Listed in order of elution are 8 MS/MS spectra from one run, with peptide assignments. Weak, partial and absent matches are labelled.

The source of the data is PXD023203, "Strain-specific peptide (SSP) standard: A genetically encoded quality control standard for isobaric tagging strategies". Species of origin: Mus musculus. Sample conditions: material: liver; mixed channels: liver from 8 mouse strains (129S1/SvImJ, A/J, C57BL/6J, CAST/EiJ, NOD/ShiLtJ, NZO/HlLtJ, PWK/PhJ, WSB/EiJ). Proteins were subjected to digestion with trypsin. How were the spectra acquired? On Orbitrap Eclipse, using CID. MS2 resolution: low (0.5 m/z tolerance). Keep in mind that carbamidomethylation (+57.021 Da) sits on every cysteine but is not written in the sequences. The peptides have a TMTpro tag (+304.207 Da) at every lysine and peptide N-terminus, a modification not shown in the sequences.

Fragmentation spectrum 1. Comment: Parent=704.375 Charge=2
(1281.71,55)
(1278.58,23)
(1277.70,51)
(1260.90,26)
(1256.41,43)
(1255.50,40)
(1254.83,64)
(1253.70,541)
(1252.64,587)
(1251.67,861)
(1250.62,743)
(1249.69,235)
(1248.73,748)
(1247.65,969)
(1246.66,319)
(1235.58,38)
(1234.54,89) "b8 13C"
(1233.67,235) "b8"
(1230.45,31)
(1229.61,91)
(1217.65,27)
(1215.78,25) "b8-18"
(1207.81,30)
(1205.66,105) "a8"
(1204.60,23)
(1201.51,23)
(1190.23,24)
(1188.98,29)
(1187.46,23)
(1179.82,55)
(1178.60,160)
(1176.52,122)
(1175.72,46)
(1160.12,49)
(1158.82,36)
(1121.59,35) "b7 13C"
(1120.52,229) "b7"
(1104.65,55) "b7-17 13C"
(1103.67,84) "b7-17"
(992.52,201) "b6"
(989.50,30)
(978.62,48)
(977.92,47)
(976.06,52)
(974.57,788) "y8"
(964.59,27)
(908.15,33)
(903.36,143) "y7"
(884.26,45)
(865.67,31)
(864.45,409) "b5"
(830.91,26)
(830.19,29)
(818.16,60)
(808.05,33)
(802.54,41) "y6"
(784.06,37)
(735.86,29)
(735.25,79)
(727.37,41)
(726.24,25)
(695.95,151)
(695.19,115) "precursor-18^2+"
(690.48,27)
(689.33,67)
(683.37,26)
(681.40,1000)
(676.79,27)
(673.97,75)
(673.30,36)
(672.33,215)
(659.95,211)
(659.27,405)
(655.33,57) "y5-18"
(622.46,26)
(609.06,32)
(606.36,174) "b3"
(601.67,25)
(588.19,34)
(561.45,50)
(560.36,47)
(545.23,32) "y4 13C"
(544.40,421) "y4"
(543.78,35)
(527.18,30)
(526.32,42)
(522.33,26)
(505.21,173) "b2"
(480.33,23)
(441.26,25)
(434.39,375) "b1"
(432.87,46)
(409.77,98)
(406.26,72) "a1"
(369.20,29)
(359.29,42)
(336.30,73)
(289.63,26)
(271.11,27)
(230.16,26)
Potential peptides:
- EATT(fo)EQQLR	probable
Monoisotopic mass: 1406.7326 Da
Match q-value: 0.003
Residues the ladder does not order: T4-E5

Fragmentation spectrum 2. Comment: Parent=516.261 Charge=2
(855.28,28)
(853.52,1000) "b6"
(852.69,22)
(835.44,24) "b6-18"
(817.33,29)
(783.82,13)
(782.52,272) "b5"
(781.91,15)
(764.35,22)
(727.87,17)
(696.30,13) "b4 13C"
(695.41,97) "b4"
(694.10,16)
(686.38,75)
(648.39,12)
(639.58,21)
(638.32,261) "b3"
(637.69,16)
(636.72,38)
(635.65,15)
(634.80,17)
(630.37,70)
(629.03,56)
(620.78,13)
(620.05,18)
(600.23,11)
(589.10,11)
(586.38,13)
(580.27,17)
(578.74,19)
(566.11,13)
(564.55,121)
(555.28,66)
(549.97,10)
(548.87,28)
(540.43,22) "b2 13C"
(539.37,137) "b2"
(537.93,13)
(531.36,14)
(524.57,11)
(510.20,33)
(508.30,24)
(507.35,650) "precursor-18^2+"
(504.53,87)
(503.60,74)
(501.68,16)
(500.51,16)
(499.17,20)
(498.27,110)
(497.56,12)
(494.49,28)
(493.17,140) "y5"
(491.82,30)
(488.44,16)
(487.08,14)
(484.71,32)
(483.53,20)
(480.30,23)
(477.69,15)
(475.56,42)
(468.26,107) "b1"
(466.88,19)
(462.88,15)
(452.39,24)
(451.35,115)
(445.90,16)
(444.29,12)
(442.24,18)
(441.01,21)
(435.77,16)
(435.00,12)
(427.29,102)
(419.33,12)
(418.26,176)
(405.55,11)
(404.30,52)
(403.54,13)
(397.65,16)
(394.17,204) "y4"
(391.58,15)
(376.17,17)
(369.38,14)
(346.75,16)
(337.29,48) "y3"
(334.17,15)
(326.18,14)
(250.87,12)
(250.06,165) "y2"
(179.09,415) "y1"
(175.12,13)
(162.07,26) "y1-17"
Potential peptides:
- YAVGSAC	confident
Monoisotopic mass: 1030.5078 Da
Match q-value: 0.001
Specificity: one end was not made by the enzyme
Residues the ladder does not order: none

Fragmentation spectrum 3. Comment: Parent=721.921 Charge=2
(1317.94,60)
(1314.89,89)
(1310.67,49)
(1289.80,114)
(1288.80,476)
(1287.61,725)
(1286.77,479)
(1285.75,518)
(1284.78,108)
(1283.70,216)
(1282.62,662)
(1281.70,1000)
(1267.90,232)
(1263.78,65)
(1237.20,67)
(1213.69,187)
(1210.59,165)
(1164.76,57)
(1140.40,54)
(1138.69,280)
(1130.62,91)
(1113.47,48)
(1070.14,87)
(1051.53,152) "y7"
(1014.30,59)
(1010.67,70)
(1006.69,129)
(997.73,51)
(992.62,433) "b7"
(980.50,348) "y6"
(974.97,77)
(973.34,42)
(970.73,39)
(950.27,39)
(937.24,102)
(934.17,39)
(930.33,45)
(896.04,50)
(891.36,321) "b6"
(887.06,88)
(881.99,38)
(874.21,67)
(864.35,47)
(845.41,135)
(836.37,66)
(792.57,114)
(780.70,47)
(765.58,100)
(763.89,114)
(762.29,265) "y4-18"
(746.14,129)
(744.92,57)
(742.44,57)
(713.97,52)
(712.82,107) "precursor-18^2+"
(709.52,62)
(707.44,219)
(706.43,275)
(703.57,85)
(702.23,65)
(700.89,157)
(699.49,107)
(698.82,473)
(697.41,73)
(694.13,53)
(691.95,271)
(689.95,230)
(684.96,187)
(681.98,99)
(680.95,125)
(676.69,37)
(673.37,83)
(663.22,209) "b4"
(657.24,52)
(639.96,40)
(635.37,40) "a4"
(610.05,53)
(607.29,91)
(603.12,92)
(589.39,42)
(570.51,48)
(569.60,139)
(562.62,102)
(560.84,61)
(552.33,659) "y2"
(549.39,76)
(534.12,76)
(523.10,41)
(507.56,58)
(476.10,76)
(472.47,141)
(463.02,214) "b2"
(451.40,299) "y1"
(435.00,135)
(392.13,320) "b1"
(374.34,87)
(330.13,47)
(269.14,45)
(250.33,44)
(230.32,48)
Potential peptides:
- SAAET(fo)VTK	probable
Monoisotopic mass: 1441.8274 Da
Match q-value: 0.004
Residues the ladder does not order: A3-E4, T5-V6

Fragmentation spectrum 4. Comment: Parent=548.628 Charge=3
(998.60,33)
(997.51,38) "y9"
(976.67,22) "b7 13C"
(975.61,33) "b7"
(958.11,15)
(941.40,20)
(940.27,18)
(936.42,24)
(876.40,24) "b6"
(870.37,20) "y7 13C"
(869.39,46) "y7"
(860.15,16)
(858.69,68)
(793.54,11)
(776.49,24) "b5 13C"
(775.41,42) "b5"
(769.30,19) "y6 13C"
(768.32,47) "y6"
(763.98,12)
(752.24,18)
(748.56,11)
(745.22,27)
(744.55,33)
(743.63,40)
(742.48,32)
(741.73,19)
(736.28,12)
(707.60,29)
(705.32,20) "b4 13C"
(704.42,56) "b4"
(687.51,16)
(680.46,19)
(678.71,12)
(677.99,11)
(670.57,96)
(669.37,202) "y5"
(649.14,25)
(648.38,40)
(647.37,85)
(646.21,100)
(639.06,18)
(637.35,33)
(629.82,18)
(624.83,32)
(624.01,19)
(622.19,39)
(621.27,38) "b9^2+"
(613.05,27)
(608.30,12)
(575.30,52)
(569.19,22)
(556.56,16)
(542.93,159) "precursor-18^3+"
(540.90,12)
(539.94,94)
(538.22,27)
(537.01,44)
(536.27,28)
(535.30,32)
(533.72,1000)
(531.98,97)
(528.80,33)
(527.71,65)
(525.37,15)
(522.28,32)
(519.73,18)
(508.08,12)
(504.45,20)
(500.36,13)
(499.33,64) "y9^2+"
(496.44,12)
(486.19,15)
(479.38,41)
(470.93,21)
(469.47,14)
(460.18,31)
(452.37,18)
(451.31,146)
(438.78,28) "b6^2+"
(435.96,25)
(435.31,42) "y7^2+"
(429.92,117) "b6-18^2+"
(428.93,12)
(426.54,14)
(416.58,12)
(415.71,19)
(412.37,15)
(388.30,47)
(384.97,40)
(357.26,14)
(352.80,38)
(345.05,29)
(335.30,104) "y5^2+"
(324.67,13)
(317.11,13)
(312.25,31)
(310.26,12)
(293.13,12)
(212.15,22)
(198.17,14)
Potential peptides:
- NDIGATVHELS(fo)R	probable
Monoisotopic mass: 1642.8599 Da
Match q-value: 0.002
Residues the ladder does not order: N1-I3, H8-E9, L10-R12

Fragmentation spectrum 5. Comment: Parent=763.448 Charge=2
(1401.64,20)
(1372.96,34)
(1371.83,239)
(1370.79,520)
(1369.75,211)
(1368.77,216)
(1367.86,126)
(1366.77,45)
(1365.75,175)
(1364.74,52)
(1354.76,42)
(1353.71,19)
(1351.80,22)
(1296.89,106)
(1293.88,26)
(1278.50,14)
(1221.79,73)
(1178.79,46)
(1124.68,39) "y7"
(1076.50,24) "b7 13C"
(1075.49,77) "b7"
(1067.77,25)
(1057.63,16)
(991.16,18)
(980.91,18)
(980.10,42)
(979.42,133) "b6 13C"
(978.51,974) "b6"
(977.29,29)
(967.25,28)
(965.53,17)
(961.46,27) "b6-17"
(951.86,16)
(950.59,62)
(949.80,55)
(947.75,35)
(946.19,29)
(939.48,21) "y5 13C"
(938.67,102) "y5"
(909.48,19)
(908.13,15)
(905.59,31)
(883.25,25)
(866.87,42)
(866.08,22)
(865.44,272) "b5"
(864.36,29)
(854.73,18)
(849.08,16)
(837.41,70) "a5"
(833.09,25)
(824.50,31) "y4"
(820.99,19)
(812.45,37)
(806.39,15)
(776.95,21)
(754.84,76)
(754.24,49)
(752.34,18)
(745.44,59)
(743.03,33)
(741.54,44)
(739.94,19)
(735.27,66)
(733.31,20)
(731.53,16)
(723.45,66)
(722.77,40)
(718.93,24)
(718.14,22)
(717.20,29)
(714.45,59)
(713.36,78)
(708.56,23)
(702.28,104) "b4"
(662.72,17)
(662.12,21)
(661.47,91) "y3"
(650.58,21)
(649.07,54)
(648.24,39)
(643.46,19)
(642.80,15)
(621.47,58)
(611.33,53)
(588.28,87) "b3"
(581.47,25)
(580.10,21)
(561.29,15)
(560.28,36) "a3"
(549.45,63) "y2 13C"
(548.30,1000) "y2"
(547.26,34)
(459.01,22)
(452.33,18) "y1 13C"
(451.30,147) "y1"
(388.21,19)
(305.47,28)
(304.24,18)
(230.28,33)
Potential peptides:
- PGENYLPK	confident
Monoisotopic mass: 1524.8797 Da
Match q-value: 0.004
Residues the ladder does not order: G2-E3

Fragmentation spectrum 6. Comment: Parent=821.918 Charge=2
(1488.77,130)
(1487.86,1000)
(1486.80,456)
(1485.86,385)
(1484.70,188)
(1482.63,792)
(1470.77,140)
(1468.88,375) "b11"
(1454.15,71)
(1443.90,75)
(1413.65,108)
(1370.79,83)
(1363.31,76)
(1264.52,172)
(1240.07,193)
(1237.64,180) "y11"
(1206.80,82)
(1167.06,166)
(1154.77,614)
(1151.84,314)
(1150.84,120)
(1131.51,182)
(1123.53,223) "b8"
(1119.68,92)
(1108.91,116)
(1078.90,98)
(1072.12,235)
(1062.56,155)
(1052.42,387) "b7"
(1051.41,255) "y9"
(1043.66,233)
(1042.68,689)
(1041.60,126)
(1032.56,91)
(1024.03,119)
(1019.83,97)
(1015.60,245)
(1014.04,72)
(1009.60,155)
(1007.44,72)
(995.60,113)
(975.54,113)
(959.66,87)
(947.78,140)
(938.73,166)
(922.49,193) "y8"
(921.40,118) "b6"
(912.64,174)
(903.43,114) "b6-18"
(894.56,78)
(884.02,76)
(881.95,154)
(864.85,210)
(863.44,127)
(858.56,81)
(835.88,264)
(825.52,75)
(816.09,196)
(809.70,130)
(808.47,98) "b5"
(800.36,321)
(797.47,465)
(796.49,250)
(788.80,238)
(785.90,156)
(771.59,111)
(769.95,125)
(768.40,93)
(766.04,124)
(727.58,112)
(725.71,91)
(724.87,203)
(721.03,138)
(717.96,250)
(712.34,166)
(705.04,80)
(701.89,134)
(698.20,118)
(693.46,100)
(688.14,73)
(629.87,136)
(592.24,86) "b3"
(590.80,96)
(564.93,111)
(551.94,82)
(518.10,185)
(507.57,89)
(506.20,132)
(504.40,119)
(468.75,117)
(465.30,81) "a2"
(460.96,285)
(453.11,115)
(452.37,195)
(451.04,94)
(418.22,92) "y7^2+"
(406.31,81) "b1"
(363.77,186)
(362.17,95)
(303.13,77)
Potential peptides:
- TSVESIMATEDR	probable
Monoisotopic mass: 1641.8204 Da
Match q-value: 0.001
Specificity: one end was not made by the enzyme
Residues the ladder does not order: S2-V3, T9-D11

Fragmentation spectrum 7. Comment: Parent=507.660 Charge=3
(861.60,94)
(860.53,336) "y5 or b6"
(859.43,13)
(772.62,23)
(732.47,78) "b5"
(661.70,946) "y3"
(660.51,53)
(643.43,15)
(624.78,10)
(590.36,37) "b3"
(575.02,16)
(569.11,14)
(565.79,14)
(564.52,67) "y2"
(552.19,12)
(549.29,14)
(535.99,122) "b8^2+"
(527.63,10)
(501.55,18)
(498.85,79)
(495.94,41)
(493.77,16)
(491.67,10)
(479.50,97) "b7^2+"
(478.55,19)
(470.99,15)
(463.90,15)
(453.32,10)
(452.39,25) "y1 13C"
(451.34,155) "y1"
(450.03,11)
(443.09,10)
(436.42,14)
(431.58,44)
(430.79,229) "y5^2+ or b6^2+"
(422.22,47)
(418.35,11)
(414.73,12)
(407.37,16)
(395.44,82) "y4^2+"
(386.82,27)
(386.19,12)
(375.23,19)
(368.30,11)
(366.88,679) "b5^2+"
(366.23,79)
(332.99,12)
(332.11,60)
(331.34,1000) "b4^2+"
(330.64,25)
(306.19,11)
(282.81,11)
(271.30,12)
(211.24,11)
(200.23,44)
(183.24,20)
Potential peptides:
- LTAAAQPLK	confident
Monoisotopic mass: 1519.9583 Da
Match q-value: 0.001
Specificity: one end was not made by the enzyme
Residues the ladder does not order: L1-A3

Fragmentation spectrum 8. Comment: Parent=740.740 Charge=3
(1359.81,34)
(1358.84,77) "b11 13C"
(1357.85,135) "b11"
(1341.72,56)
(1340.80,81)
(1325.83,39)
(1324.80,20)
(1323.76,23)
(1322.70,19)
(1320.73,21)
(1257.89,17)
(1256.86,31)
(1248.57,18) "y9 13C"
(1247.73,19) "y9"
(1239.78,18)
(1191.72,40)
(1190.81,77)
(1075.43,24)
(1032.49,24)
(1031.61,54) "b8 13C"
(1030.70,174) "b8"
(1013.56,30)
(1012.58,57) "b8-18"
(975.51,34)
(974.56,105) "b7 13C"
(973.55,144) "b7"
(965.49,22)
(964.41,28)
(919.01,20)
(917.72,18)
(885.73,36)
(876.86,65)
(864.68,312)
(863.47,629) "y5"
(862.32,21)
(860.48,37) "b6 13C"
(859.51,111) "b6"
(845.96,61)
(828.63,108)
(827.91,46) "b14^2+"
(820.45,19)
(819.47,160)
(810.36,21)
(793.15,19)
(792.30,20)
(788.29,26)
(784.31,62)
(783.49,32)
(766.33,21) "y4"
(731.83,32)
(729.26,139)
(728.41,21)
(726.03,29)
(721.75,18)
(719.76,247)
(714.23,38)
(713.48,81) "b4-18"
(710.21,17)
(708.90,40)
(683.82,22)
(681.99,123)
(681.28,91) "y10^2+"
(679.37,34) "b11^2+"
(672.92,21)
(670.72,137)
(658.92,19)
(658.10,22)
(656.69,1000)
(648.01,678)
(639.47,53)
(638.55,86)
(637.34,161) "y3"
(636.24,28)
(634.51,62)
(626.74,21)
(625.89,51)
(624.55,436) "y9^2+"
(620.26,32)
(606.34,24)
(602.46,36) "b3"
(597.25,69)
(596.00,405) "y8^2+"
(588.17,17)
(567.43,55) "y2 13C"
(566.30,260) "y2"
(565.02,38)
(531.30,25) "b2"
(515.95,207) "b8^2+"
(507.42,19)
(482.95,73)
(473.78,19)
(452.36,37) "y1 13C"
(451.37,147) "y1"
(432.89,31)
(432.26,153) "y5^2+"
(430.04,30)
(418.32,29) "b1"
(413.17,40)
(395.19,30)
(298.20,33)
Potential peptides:
- IIAEGANGPT(fo)TPEADK	likely
- IIAEGANGPTT(fo)PEADK	unlikely